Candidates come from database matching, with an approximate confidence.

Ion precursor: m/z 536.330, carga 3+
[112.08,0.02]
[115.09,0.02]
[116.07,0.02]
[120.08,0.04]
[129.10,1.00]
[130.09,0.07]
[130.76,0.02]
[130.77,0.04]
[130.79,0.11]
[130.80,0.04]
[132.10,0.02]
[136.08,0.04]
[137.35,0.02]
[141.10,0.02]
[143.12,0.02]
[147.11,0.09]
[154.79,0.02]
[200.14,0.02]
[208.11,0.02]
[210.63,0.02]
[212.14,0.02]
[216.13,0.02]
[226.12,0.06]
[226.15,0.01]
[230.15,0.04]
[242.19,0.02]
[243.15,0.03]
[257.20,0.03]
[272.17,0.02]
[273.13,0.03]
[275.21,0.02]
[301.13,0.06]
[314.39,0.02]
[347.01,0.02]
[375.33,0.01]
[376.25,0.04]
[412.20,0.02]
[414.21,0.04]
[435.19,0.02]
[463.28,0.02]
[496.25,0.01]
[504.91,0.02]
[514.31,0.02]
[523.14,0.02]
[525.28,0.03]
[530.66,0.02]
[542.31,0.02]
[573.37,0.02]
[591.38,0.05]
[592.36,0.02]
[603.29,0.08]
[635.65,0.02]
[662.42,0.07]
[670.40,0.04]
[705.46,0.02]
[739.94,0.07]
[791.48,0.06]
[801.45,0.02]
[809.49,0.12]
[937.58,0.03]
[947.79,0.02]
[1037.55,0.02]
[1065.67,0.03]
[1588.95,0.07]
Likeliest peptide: KNWLKKFASKTKK (prob. 0.99)
Modified residues: none; Calculated mass: 1605.9719 Da; Intensity explained: 65%; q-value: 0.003; Neutral mass: 1605.968 Da; Stretches of unproven order: W3-L4, S9-K10
What each peak is: 120.08 (immonium F); 129.10 (y1-H2O); 130.09 (y1-NH3); 147.11 (y1); 226.12 (b2-NH3); 243.15 (b2); 257.20 (y2-H2O); 275.21 (y2); 376.25 (y3); 412.20 (b3-NH3); 414.21 (internal-NWL); 514.31 (a4); 525.28 (b4-NH3); 530.66 (prec-NH3³⁺); 542.31 (b4); 573.37 (y5-H2O); 591.38 (y5); 662.42 (y6); 670.40 (b5); 739.94 (y12²⁺); 791.48 (y7-H2O); 809.49 (y7); 937.58 (y8); 1065.67 (y9)

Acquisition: Source organism: Homo sapiens. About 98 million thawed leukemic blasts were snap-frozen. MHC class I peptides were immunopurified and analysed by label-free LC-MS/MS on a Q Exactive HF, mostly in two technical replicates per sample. Sample details: material: leukemic blasts; clinical group: acute myeloid leukemia; extract: MHC class I peptides. No protease was used to prepare these peptides. Which instrument? Q Exactive HF.